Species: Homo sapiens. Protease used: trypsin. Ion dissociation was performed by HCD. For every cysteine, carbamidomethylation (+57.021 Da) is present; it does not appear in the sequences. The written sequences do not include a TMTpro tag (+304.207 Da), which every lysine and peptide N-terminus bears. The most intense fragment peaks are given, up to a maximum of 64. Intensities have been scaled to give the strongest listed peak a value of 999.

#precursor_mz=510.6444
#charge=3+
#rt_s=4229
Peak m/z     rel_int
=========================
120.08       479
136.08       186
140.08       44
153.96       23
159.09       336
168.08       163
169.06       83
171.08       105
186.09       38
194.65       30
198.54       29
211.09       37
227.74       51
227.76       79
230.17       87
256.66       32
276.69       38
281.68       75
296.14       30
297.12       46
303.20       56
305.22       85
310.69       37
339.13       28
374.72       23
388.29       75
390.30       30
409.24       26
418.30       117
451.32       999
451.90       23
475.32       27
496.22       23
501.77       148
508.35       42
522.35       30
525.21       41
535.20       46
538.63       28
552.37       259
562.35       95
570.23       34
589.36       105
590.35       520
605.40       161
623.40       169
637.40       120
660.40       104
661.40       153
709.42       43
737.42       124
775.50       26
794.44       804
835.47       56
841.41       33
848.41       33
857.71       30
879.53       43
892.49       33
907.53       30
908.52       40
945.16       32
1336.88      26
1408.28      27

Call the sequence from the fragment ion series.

A precursor at m/z 510.6444 with charge 3+ means a neutral mass of 1528.911 Da.

Here is the y series, read from the C-terminus and starting from water plus a proton (19.018):
y1 451.32: +432.30 = K(+304.21)
y2 552.37: +101.05 = T
y3 623.40: +71.03 = A
Taking the last y ion from MH+ leaves 906.52 = a stretch of undetermined residues

b ladder from the N-terminus, baseline proton = 1.007:
b1 418.30: +417.29 = L/I with the terminal +304.21
b2 475.32: +57.02 = G
b3 590.35: +115.03 = D
b4 737.42: +147.07 = F
b5 794.44: +57.02 = G
b6 907.53: +113.09 = L/I
Step from the last b ion to MH+ less water: 604.38 = a stretch of undetermined residues

The match is the peptide IGDFGLATK. Its calculated mass is 1528.911 Da. The ladders do not distinguish L from I.

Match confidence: 0.99
Matched peaks: 451.32: y1; 552.37: y2; 276.69: y2(2+); 623.40: y3; 418.30: b1; 475.32: b2; 590.35: b3; 737.42: b4; 794.44: b5; 907.53: b6; 605.40: y3-H2O; 303.20: y3-H2O(2+); 775.50: y5-H2O; 390.30: a1; 562.35: a3; 709.42: a4; 879.53: a6; 120.08: immonium F; 305.22: whole tag